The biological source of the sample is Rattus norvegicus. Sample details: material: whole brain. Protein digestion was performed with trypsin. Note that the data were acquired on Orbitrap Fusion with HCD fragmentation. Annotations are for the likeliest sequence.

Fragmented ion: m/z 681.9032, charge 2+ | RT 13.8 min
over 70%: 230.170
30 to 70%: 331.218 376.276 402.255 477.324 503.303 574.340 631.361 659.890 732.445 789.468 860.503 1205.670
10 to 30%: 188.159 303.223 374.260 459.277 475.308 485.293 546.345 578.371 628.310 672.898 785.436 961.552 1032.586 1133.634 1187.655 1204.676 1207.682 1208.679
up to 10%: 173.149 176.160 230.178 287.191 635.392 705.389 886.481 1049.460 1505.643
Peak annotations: y1 (376.276) | y2 (477.324) | y3 (578.371) | y4 (635.392) | y5 (732.445) | y6 (789.468) | y7 (860.503) | y8 (961.552) | y9 (1032.586) | b1 (331.218) | b2 (402.255) | b3 (503.303) | b4 (574.340) | b5 (631.361) | b7 (785.436) | b8 (886.481) | b3-18 (485.293) | a1 (303.223) | a2 (374.260) | a3 (475.308) | a4 (546.345) | precursor-18^2+ (672.898) | intact tag (230.170)
Matches: {"[+229.1629]-TATAGPGTTK[+229.1629]": "near certain"}
Mods: a TMT 6/10/11-plex tag on the N-terminus and a TMT 6/10/11-plex tag on K10 | Theoretical neutral mass: 1361.7920 Da | Share of listed intensity explained: 74% | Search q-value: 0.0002 | Observed mass: 1361.792 Da | Residues whose order the peaks leave open: none